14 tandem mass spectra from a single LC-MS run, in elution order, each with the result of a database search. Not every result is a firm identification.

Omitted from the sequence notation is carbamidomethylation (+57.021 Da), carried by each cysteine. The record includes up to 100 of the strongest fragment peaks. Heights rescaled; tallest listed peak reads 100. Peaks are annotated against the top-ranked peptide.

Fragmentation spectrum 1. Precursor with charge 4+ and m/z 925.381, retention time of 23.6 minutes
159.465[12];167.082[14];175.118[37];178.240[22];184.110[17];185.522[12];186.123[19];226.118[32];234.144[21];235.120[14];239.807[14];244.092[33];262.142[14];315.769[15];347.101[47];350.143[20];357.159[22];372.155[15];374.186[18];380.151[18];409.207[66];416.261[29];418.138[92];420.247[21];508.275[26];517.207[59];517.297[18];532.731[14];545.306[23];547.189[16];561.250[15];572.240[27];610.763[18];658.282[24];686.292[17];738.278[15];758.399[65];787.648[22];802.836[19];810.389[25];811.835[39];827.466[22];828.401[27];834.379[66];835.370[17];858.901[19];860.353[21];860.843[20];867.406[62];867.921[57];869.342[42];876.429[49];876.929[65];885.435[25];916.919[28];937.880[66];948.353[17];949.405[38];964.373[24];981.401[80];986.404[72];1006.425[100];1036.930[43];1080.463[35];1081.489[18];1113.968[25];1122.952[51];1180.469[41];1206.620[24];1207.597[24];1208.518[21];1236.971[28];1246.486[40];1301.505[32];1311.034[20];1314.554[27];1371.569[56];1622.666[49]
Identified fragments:
ion	m/z
y1	175.118
y3	416.261
y4	545.306
y6	834.379
y7	949.405
y8	1006.425
y9++	572.240
y12	1314.554
y13	1371.569
y13++	686.292
y16	1622.666
y16++	811.835
y17++	869.342
y18++	937.880
y19++	986.404
y20++	1036.930
y22++	1122.952
y23++	1180.469
b3	374.186
b9	981.401
b10	1080.463
b11	1208.518
y16-H2O++	802.836
y17-H2O++	860.353
y17-NH3++	860.843
y22-H2O++	1113.968
y24-H2O++	1236.971
y25-NH3++	1301.505
b2-NH3	226.118
b3-NH3	357.159
b9-NH3	964.373
internal-PH	235.120
internal-EN	244.092
internal-PHD	350.143
Best match: KNMYSGGENVQMN[Deamidated]GDTPHDGGHGGGGHGDCEELQR
Posterior probability: 90%
Share of listed intensity explained: 50%
Protein's organism: Mus musculus
Neutral mass: 3697.495 Da

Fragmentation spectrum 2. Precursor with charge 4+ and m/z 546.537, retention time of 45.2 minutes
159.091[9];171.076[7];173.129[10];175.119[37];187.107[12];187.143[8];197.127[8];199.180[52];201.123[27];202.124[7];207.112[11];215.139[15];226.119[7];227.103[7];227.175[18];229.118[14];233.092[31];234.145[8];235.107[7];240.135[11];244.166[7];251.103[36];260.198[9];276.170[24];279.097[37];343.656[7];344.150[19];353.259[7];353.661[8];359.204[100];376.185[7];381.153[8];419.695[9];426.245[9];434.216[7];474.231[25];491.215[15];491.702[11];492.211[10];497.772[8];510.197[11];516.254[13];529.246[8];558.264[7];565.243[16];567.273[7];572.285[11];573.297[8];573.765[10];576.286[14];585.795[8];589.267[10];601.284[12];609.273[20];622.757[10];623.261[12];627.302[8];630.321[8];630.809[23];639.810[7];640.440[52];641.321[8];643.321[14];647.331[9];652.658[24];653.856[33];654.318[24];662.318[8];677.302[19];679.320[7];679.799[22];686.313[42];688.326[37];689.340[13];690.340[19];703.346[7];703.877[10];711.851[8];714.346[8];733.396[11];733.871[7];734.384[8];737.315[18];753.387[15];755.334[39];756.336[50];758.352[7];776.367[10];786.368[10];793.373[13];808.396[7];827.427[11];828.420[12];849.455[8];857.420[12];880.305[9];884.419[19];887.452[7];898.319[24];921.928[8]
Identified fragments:
ion	m/z
y5	567.273
y6	654.318
y7	753.387
y8	884.419
y11++	585.795
y12++	643.321
y13++	711.851
y14++	793.373
y14+++	529.246
y15++	857.420
y16++	921.928
y17+++	652.658
y18+++	690.340
b2	227.175
b8-H2O++	497.772
a2	199.180
Best match: LILEKYHDGTKMVSADAYK isolated at M+1
Posterior probability: 99%
Share of listed intensity explained: 17%
Protein's organism: Mus musculus
Neutral mass: 2182.119 Da (M+1 peak)

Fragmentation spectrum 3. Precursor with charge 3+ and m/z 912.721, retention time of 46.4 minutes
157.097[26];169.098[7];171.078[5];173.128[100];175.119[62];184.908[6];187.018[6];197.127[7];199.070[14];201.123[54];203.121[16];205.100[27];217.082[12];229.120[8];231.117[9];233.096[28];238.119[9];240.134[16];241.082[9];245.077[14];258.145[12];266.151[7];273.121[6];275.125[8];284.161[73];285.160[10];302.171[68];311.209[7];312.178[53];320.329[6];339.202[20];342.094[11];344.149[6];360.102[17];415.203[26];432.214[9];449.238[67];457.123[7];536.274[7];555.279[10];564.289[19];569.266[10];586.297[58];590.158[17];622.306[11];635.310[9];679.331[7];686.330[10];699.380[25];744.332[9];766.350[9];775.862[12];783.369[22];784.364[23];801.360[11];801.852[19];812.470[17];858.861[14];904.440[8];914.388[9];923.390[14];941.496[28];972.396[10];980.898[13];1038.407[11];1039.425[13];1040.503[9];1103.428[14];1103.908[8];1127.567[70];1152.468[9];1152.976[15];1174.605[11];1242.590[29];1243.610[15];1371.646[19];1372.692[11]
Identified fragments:
ion	m/z
y1	175.119
y2	312.178
y3	449.238
y4	586.297
y5	699.380
y6	812.470
y7	941.496
y9	1127.567
y9++	564.289
y10	1242.590
y11	1371.646
y11++	686.330
y13++	801.360
y14++	858.861
y15++	923.390
y16++	980.898
y17++	1038.407
y19++	1152.468
b2	201.123
b3	302.171
y3-NH3	432.214
y4-NH3	569.266
y9-H2O++	555.279
y15-H2O++	914.388
y16-NH3++	972.396
b3-H2O	284.161
b4-H2O	415.203
a2	173.128
internal-MV-CO	203.121
internal-TM-CO	205.100
internal-ED-CO	217.082
internal-VE	229.120
internal-MV	231.117
internal-TM	233.096
internal-ED	245.077
internal-HH	275.125
internal-EDN[Deamidated]-H2O	342.094
internal-EDN[Deamidated]	360.102
y19++ 13C	1152.976
Best match: SLTMVEDN[Deamidated]EDDDEDGEELLHHHR
Posterior probability: 98%
Share of listed intensity explained: 72%
Neutral mass: 2735.141 Da

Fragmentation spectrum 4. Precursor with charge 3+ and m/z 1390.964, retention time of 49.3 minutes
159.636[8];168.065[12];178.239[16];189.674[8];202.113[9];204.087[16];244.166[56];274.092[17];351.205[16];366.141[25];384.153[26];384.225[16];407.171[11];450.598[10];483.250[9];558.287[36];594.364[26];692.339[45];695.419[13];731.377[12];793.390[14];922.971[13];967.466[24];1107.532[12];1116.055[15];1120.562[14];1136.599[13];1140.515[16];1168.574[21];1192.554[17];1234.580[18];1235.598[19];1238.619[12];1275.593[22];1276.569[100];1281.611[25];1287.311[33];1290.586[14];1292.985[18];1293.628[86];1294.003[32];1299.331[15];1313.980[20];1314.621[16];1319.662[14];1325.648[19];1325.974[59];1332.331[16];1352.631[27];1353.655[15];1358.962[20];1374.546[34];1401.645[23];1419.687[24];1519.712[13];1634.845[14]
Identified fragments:
ion	m/z
y2	244.166
y6	692.339
y7	793.390
y10	1120.562
y11	1234.580
b10	967.466
b12	1192.554
y3-H2O	407.171
y3-H2O++	204.087
y4-H3PO4	384.225
y6-H3PO4	594.364
y7-H3PO4	695.419
y11-H3PO4	1136.599
b4-H2O	384.153
Best match: ENSAAPSPGRPQS[Phospho]AS[Phospho]PAKEEQKSETLVNAQQTPLGT[Phospho]PK
Posterior probability: 10%
Lower-ranked matches: ENSAAPSPGRPQSAS[Phospho]PAKEEQKSET[Phospho]LVNAQQTPLGT[Phospho]PK [10%]; ENSAAPSPGRPQSAS[Phospho]PAKEEQKS[Phospho]ETLVNAQQTPLGT[Phospho]PK [10%]; ENSAAPS[Phospho]PGRPQSAS[Phospho]PAKEEQKSETLVNAQQTPLGT[Phospho]PK [5%]
Too few site-determining ions to place the modification firmly.
Neutral mass: 4169.870 Da

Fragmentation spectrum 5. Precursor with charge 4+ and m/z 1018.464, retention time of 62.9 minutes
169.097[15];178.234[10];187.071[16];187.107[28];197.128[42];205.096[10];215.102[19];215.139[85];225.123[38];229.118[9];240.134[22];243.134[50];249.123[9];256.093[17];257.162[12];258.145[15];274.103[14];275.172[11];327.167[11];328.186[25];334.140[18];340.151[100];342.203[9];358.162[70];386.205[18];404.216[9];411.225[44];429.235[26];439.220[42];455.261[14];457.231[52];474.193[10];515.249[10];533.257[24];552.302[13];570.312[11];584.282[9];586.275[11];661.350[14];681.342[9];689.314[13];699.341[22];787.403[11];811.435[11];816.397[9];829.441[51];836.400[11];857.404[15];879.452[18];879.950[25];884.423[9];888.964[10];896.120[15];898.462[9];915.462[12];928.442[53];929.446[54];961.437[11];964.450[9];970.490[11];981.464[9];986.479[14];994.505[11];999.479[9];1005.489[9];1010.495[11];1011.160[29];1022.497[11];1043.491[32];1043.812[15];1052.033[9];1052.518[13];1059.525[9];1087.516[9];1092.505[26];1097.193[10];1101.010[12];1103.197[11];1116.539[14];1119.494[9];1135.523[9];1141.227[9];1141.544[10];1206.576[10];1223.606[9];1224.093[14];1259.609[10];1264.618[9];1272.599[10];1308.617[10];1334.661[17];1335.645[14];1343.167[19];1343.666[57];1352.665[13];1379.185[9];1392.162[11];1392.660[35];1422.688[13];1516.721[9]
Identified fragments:
ion	m/z
y2	275.172
y3	404.216
y4	533.257
y5	661.350
y7	829.441
b2	243.134
b3	358.162
b4	457.231
b5	570.312
b15	1516.721
y2-H2O	257.162
y2-NH3	258.145
y3-H2O	386.205
y4-H2O	515.249
y7-H2O	811.435
y8-H3PO4	898.462
y15-H3PO4++	836.400
y17-H3PO4++	928.442
y19-H3PO4++	999.479
b2-H2O	225.123
b3-H2O	340.151
b4-H2O	439.220
b5-H2O	552.302
b6-H2O	681.342
a2	215.139
a4	429.235
internal-APA	240.134
internal-GES-H2O	256.093
internal-GES	274.103
internal-SAPA	327.167
internal-IDV	328.186
internal-EFG	334.140
internal-VLE	342.203
internal-PAASK	455.261
Best match: EIDVLEFGESAPAASKENSAAPSPGRPQS[Phospho]AS[Phospho]PAKEEQK isolated at M+1
Posterior probability: 45%
Lower-ranked matches: EIDVLEFGESAPAASKENSAAPS[Phospho]PGRPQSAS[Phospho]PAKEEQK isolated at M+1 [40%]
Too few site-determining ions to place the modification firmly.
Protein's organism: Mus musculus
Neutral mass: 4069.827 Da (M+1 peak)

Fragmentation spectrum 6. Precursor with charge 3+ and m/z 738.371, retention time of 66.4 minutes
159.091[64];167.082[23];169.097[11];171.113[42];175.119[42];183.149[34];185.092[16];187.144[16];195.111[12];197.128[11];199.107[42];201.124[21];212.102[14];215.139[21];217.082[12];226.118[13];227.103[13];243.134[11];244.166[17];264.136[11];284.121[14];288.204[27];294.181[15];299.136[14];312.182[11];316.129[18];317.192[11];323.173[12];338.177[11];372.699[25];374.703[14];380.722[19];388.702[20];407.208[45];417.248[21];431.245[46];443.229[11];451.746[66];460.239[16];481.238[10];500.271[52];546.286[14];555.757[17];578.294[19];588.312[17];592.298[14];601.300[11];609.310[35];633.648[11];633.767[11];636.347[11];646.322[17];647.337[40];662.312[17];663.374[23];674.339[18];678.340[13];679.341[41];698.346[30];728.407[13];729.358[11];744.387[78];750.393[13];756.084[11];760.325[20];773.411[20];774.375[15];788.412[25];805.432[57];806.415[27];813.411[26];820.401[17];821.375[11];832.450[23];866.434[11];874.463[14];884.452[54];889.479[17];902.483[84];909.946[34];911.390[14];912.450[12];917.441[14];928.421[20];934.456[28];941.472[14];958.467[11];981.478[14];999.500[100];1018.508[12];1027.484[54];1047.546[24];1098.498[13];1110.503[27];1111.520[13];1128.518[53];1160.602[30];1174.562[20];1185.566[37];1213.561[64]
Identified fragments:
ion	m/z
y1	175.119
y2	312.182
y5	609.310
y7	805.432
y8	902.483
y8++	451.746
y9++	500.271
b6	760.325
b8	928.421
b9	1027.484
b10	1213.561
y7-NH3	788.412
y8-NH3++	443.229
b8-NH3	911.390
a2	217.082
a10	1185.566
internal-PPV	294.181
W immonium	159.091
Best match: DEPFRDPAVWPPPVPAEHR isolated at M+1
Posterior probability: 99%
Share of listed intensity explained: 28%
Protein's organism: Mus musculus
Neutral mass: 2212.091 Da (M+1 peak)

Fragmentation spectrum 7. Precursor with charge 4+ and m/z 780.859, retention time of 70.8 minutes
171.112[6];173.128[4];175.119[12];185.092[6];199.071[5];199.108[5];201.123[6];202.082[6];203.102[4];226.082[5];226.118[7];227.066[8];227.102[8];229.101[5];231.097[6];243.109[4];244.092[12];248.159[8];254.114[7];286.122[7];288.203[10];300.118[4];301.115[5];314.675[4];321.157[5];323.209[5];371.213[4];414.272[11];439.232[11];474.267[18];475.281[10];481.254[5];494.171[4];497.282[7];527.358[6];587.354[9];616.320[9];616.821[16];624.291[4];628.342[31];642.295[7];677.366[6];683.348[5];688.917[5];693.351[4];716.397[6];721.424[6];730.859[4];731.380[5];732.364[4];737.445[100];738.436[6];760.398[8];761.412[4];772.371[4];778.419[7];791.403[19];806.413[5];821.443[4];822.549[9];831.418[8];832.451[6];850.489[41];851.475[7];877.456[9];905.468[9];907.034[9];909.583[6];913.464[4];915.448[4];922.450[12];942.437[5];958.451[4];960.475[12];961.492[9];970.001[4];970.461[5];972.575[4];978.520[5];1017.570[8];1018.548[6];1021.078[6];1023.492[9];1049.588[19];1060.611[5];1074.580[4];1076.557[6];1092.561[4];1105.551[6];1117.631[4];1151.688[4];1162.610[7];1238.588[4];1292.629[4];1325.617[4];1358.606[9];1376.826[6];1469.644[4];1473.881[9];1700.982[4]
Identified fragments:
ion	m/z
y1	175.119
y2	288.203
y4	474.267
y5	587.354
y6	716.397
y7	831.418
y8	960.475
b2	171.112
b6	677.366
b7	778.419
b9	978.520
b10	1092.561
y8-H2O	942.437
y12-H3PO4	1358.606
b7-H2O	760.398
b9-NH3	961.492
b9-NH3++	481.254
b10-H2O	1074.580
Best match: AVQHLQTISNLSENQAS[Phospho]EEEDELGELR isolated at M+1
Posterior probability: 65%
Lower-ranked matches: AVQHLQTISNLS[Phospho]ENQASEEEDELGELR isolated at M+1 [15%]; AVQHLQTISNLS[Phospho]EN[Deamidated]QASEEEDELGELR [5%]; AVQHLQTIS[Phospho]NLSENQASEEEDELGELR isolated at M+1 [5%]
Protein's organism: Mus musculus
Neutral mass: 3119.407 Da (M+1 peak)

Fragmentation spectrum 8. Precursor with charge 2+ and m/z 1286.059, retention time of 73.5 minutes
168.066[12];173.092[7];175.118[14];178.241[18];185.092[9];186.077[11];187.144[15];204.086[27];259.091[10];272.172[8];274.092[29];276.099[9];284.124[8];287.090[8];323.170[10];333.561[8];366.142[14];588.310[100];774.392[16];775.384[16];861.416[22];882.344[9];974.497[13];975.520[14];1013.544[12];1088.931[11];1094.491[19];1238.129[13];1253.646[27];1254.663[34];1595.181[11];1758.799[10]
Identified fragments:
ion	m/z
y1	175.118
y5	588.310
y6	774.392
y7	861.416
y8	974.497
b2	173.092
y11-H3PO4	1253.646
b3-H2O	284.124
Best match: ATETAEEEDDQPLS[Phospho]LSWPTNTR isolated at M+1
Posterior probability: 85%
Share of listed intensity explained: 38%
Protein's organism: Mus musculus
Neutral mass: 2570.103 Da (M+1 peak)

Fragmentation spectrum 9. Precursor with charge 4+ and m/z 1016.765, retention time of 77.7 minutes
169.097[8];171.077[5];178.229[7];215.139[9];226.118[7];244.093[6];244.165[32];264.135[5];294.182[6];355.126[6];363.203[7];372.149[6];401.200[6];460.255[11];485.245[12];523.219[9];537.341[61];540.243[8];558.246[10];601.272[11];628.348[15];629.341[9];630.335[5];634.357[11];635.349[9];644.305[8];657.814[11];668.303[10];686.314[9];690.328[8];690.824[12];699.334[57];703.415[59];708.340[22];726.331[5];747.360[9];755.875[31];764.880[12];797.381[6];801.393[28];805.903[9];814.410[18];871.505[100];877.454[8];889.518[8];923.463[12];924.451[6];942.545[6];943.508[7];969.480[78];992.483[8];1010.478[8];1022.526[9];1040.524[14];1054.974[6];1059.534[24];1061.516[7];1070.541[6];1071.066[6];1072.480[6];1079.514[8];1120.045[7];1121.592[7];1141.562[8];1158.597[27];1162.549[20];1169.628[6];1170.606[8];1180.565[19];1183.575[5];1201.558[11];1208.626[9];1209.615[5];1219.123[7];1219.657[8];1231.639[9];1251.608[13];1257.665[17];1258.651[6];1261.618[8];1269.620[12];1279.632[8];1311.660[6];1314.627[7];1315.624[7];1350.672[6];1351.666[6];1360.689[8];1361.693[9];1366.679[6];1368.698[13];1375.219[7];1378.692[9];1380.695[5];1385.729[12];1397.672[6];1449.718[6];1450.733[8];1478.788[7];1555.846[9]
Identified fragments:
ion	m/z
y2	244.165
y5	537.341
y7	801.393
y7++	401.200
y9	969.480
y9++	485.245
y10	1040.524
y11	1141.562
y13	1315.624
y27++	1375.219
b2	244.093
b3	372.149
b5	558.246
b6	686.314
b7	814.410
b9	1072.480
b10++	601.272
b11	1314.627
b11++	657.814
b12++	708.340
b13++	764.880
y7-H3PO4	703.415
y9-H3PO4	871.505
y10-H3PO4	942.545
y10-H2O	1022.526
y22-H3PO4++	1070.541
y24-H3PO4++	1169.628
y24-H2O++	1209.615
y27-NH3++	1366.679
b3-NH3	355.126
b5-H2O	540.243
b6-H2O	668.303
b7-NH3	797.381
b12-H2O	1397.672
b12-H2O++	699.334
b13-H2O++	755.875
b14-NH3++	805.903
internal-AP	169.097
internal-LT	215.139
internal-PPV	294.182
Best match: QDQSVQKEEELTLVVVPRPEGVGTESSTAPAPS[Phospho]PPVPK isolated at M+1
Posterior probability: 98%
Share of listed intensity explained: 57%
Protein's organism: Mus musculus
Neutral mass: 4063.031 Da (M+1 peak)

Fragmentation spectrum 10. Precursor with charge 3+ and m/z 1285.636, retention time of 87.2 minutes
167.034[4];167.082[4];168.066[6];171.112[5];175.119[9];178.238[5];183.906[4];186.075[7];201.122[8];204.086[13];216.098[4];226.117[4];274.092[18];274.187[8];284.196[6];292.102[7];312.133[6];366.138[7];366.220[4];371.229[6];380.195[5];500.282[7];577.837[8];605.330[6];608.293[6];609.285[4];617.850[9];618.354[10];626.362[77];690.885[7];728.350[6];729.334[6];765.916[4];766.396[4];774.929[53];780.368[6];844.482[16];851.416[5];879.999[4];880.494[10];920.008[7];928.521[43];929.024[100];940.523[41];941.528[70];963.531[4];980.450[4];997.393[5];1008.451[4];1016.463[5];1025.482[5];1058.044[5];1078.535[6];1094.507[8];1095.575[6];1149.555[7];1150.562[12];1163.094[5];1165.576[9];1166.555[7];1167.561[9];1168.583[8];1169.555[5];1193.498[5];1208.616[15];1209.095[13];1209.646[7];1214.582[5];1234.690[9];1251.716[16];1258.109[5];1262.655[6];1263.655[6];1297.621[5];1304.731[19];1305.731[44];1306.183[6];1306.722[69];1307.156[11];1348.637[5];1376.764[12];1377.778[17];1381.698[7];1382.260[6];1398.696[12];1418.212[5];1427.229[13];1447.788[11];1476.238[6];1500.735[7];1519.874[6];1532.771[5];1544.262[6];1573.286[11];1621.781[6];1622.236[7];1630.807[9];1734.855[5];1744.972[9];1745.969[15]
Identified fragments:
ion	m/z
y1	175.119
y8	844.482
y11++	577.837
y12	1251.716
y12++	626.362
y13++	690.885
y15++	774.929
y17++	879.999
y18++	928.521
b2	171.112
b3	284.196
b4	371.229
y12-NH3	1234.690
y12-NH3++	617.850
y15-H2O++	765.916
y18-NH3++	920.008
y25-H2O++	1297.621
y26-H3PO4++	1306.183
internal-PPLPAE	605.330
y12-NH3++ 13C	618.354
y17++ 13C	880.494
y18++ 13C	929.024
Best match: GLLSQNGSFGPSPVSGGECS[Phospho]PPLPAEPPGRPLSATLSR isolated at M+1
Posterior probability: 35%
Lower-ranked matches: GLLSQNGSFGPSPVS[Phospho]GGECSPPLPAEPPGRPLSATLSR isolated at M+1 [20%]; GLLSQNGSFGPS[Phospho]PVSGGECSPPLPAEPPGRPLSATLSR isolated at M+1 [20%]; GLLSQN[Deamidated]GSFGPS[Phospho]PVSGGECSPPLPAEPPGRPLSATLSR [10%]
Protein's organism: Mus musculus
Neutral mass: 3853.886 Da (M+1 peak)

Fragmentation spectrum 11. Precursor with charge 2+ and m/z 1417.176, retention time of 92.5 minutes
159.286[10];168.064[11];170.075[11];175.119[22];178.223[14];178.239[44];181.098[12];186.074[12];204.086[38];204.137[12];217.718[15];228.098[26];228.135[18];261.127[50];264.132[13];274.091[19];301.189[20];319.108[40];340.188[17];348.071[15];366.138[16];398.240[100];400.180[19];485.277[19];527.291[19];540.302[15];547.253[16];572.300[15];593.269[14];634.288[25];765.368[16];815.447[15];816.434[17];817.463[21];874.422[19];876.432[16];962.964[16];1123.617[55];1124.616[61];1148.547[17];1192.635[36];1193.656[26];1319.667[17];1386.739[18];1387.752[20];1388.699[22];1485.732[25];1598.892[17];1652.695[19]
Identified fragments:
ion	m/z
y2	204.137
y3	301.189
y4	398.240
y5	485.277
y6	572.300
y8	816.434
y11	1123.617
b3	319.108
y12-H3PO4	1192.635
y14-H3PO4	1386.739
internal-PTSNF	547.253
internal-PTSNFS	634.288
y11 13C	1124.616
y14-H3PO4 13C	1387.752
Best match: SCAWPTSNFSPLPPS[Phospho]PPIMISSPPGK isolated at M+1
Posterior probability: 80%
Lower-ranked matches: SCAWPTSNFS[Phospho]PLPPSPPIMISSPPGK isolated at M+1 [10%]
Too few site-determining ions to place the modification firmly.
Protein's organism: Mus musculus
Neutral mass: 2832.337 Da (M+1 peak)

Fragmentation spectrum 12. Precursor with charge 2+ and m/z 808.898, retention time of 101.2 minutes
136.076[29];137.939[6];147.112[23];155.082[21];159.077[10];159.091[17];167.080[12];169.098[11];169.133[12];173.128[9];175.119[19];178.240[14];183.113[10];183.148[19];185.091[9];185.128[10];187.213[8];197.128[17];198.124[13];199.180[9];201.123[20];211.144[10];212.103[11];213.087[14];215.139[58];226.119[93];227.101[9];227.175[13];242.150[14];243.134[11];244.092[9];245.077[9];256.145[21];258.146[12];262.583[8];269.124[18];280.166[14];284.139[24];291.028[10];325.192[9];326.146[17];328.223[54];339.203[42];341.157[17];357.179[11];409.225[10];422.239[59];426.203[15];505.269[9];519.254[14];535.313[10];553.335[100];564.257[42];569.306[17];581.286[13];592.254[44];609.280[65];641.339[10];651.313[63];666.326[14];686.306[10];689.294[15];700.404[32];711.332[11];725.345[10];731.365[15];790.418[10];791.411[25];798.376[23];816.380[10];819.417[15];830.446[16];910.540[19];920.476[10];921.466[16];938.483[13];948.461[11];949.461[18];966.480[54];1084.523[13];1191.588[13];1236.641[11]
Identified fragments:
ion	m/z
y3	426.203
y5	651.313
y6	798.376
b2	284.139
b3	341.157
b6	609.280
b8	819.417
b9	966.480
b11	1191.588
y2-H3PO4	215.139
y3-H3PO4	328.223
y5-H3PO4	553.335
y6-H3PO4	700.404
y8-H3PO4	910.540
b6-NH3	592.254
b7-NH3	689.294
b9-H2O	948.461
b9-NH3	949.461
a2	256.145
a6	581.286
a9	938.483
internal-GP	155.082
internal-PI-CO	183.148
internal-PQ-CO	198.124
internal-PI	211.144
internal-NP	212.103
internal-PQ	226.119
internal-QL	242.150
internal-PGN	269.124
internal-GPGN	326.146
internal-PQL	339.203
W immonium	159.091
Best match: PWGPGNPIFPQLT[Phospho]L
Posterior probability: 99%
Share of listed intensity explained: 58%
Protein's organism: Mus musculus
Neutral mass: 1615.781 Da

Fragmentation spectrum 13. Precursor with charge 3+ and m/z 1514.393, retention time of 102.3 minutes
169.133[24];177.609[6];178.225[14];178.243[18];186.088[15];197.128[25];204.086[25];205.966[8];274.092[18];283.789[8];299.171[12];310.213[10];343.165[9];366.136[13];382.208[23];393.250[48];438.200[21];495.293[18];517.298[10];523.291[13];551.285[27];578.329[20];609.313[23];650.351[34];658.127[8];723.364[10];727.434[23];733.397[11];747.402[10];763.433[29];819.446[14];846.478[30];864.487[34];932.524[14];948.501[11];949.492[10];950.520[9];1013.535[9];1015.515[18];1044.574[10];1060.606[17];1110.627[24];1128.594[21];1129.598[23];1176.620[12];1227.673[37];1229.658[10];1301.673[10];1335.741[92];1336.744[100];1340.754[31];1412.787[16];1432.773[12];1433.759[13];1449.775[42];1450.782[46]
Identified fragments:
ion	m/z
y5	517.298
y7	727.434
y8	864.487
y10	1110.627
y12	1335.741
y13	1449.775
b2	186.088
b4	382.208
b5	495.293
y8-H2O	846.478
y13-NH3	1432.773
b6-H3PO4	578.329
b10-H3PO4	1015.515
b11-H3PO4	1128.594
b12-H3PO4	1227.673
b13-H3PO4	1340.754
internal-IAN	299.171
internal-PVL	310.213
internal-PPDQ	438.200
internal-PPDQL	551.285
internal-PQFVH	609.313
internal-PPDQLV	650.351
b11-H3PO4 13C	1129.598
y12 13C	1336.744
y13 13C	1450.782
Best match: GQPVLT[Phospho]PPDQLVIANIDQSDFEGFS[Phospho]YVNPQFVHPILQSAV isolated at M+1
Posterior probability: 70%
Lower-ranked matches: GQPVLT[Phospho]PPDQLVIANIDQS[Phospho]DFEGFSYVNPQFVHPILQSAV isolated at M+1 [15%]
Too few site-determining ions to place the modification firmly.
Protein's organism: Mus musculus
Neutral mass: 4540.157 Da (M+1 peak)

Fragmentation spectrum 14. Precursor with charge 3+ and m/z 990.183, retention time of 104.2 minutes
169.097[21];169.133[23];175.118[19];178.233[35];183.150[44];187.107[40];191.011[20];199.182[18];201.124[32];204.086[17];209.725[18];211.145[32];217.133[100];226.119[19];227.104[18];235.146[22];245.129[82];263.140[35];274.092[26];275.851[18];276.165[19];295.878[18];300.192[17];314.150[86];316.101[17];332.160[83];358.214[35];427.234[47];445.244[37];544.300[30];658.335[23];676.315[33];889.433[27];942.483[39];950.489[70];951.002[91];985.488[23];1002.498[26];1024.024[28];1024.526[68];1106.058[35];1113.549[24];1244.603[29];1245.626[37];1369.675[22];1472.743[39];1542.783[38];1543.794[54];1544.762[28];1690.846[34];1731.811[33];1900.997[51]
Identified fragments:
ion	m/z
y6	676.315
y8	889.433
y11	1245.626
y13	1472.743
y14	1543.794
y15	1690.846
y17	1900.997
y17++	951.002
y18++	1024.526
y19++	1106.058
y9-NH3	985.488
y10-NH3	1113.549
y17-NH3++	942.483
a2	187.107
internal-SIV	300.192
internal-PFS-H2O	314.150
internal-PFS	332.160
internal-FPL	358.214
internal-PFSI	445.244
Best match: DVPFSIVYFPLFANLN[Deamidated]QLGRPSSEEK
Posterior probability: 75%
Lower-ranked matches: DVPFSIVYFPLFANLNQ[Deamidated]LGRPSSEEK [10%]; DVPFSIVYFPLFAN[Deamidated]LNQLGRPSSEEK [5%]
Too few site-determining ions to place the modification firmly.
Protein's organism: Mus musculus
Neutral mass: 2967.527 Da

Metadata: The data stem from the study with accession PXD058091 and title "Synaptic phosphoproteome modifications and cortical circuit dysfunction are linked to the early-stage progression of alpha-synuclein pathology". The sample was taken from Mus musculus. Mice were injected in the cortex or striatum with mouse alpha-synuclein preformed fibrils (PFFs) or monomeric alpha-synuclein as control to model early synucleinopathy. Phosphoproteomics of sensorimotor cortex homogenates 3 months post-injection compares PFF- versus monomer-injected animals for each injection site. Recorded for this sample: strain: C57; material: sensorimotor cortex homogenate; treatment: alpha-synuclein preformed fibrils; time: 3 months post-injection; extract: phosphopeptide enrichment (PolyMAC). Proteolysis was carried out with trypsin. Note that the data were acquired on Orbitrap Fusion Lumos with HCD fragmentation.